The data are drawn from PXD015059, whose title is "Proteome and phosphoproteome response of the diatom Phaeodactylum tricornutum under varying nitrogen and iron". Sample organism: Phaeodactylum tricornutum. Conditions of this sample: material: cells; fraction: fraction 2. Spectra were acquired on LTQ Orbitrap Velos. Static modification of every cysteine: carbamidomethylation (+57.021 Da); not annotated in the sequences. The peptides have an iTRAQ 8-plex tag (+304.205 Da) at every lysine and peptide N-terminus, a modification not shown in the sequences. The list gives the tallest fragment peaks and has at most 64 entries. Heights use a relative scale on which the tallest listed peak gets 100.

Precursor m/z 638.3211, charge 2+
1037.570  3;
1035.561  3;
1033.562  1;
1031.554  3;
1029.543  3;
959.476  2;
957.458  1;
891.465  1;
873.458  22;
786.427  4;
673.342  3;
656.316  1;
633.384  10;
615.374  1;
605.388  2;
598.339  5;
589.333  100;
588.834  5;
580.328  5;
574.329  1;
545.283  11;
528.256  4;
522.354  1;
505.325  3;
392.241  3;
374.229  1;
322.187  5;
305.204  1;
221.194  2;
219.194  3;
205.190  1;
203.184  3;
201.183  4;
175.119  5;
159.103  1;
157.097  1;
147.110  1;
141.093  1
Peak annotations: {"175.119": "y1", "322.187": "y2", "392.241": "b1", "505.325": "b2", "633.384": "b3", "545.283": "y5-H3PO4", "673.342": "y6-H3PO4", "786.427": "y7-H3PO4", "615.374": "b3-H2O", "605.388": "a3", "589.333": "precursor-H3PO4++"}
Matches:
* SLQPGS(+79.97)FR [very high]
Elemental formula: C46[13C]7H87N15[15N]O18P
Monoisotopic mass: 1274.6327 Da
Intensity explained: 64%